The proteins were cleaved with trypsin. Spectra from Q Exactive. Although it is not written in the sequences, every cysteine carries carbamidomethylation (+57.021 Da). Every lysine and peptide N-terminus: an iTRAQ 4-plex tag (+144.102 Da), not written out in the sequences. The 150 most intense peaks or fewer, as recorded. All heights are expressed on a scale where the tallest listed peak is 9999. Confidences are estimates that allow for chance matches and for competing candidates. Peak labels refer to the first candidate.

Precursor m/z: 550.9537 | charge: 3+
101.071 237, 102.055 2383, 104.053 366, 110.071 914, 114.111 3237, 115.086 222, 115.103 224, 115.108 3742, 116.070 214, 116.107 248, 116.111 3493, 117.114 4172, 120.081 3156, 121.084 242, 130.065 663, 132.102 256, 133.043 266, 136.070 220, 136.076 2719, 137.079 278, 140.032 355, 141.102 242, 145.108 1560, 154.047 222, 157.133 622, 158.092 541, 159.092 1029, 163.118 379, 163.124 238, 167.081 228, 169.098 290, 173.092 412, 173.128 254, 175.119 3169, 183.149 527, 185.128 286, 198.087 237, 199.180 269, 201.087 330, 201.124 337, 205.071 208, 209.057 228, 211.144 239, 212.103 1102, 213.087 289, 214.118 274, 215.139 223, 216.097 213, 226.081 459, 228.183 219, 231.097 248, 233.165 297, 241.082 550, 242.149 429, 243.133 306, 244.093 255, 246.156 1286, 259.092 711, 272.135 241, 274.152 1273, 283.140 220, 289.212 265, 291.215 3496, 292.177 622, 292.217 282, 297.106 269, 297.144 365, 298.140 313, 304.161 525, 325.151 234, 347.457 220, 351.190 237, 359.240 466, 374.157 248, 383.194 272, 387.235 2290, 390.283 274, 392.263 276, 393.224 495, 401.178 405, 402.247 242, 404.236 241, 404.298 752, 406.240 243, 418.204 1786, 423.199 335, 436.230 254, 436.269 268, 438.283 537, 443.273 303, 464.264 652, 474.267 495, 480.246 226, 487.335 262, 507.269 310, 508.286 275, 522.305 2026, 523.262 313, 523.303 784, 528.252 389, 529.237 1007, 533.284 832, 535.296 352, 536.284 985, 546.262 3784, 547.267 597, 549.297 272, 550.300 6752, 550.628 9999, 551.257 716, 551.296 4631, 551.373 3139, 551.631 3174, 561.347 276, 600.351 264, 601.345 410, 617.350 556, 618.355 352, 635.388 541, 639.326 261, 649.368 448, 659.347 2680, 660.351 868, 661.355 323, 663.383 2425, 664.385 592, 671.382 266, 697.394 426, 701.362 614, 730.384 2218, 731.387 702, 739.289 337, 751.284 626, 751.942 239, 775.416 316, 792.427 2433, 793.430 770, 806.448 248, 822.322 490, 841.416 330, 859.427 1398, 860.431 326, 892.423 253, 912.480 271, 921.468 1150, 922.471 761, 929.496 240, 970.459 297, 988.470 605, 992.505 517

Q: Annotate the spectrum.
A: y1 +R (175.119) | y2 +E (304.161) | y3 +N (418.204) | y4 +Q (546.262) | y5 +L (659.347) | y6 +A (730.384) | y7 +E (859.427) | y8 +E (988.470) | b1 +E (274.152) | b2 +L (387.235) | b4 +YI (663.383) | b5 +E (792.427) | b6 +E (921.468) | b7 +A (992.505) | y1-NH3 (158.092) | y3-NH3 (401.178) | y4-H2O (528.252) | y4-NH3 (529.237) | y7-H2O (841.416) | y8-H2O (970.459) | a1 (246.156) | a2 (359.240) | a3 (522.305) | a4 (635.388) | int AL-CO (157.133) | int EA-CO (173.092) | int AL (185.128) | int EA (201.087) | int IE-CO (215.139) | int NE-CO (216.097) | int NE-H2O (226.081) | int EE-CO (231.097) | int EE-H2O (241.082) | int LQ (242.149) | int IE (243.133) | int NE (244.093) | int EE (259.092) | Imm-Q (101.071) | Imm-E (102.055) | Imm-Y (136.076) | tag ion (145.108) | reporter ion (114.111) | reporter ion (115.103) | reporter ion (115.108) | reporter ion (116.107) | reporter ion (116.111) | reporter ion (117.114) | Imm-Y M+1 (137.079) | y4 M+1 (547.267) | y5 M+1 (660.351) | y5 M+2 (661.355) | b4 M+1 (664.385) | y6 M+1 (731.387) | b5 M+1 (793.430) | y7 M+1 (860.431) | b6 M+1 (922.471)

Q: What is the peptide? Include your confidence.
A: ELYIEEALQNER
Probability: 0.99

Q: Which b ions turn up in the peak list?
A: b1, b2, b4, b5, b6 and b7.

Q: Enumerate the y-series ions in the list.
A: y1, y2, y3, y4, y5, y6, y7 and y8.